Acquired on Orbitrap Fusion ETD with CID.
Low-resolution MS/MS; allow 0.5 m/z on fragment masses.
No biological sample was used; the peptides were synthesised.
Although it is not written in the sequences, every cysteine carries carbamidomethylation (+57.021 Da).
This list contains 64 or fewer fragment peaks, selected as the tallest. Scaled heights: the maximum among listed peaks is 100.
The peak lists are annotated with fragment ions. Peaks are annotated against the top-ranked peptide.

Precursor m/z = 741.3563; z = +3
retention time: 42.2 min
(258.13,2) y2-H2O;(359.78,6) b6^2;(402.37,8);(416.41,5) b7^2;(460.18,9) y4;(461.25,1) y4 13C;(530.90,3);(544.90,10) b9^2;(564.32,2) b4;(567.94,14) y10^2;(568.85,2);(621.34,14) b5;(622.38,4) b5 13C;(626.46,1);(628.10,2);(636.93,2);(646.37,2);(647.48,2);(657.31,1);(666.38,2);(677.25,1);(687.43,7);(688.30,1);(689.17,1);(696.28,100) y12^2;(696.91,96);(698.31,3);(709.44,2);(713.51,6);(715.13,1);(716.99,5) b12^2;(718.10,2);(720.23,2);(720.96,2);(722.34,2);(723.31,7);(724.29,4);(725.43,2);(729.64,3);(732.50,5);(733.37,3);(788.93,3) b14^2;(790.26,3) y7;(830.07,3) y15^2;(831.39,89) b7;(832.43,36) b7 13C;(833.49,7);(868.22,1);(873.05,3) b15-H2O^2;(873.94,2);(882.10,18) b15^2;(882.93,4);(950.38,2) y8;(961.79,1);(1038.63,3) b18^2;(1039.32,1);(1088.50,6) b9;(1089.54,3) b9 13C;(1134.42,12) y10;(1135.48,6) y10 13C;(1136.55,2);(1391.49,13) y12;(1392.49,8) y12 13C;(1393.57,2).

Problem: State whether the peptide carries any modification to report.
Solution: No.

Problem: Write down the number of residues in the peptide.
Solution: 19 residues long.

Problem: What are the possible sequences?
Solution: RIFFGPIPCPSCGSWPSEK
ID confidence: 99%
Alternative assignments: n/a

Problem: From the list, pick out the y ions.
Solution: y4, y7, y8, y10, y12 and y15.

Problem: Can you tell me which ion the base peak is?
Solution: The m/z 696.28 peak is y12^2, meaning the last 12 residues (PCPSCGSWPSEK), charge 2+.

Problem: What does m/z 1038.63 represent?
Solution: m/z 1038.63, ion b18^2, the first 18 residues (RIFFGPIPCPSCGSWPSE), charge 2+.

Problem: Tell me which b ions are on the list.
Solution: b4, b5, b6, b7, b9, b12, b14, b15 and b18.